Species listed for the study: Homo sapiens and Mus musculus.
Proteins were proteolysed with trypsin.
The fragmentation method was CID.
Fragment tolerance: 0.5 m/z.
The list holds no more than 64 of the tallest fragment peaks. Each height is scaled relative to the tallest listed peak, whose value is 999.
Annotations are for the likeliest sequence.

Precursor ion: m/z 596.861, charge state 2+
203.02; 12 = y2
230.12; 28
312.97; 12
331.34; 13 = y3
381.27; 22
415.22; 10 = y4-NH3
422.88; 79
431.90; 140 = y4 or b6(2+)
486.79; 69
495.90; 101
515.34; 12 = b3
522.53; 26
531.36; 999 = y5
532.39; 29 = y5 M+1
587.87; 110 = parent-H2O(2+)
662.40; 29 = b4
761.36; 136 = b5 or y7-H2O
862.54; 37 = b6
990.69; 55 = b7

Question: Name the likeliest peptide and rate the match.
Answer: [+229.1629]-LATFVTQAL - 99%

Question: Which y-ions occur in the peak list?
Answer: y2, y3 and y5.

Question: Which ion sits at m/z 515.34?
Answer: The signal at m/z 515.34 is annotated b3: the first 3 residues (LAT), charge 1+.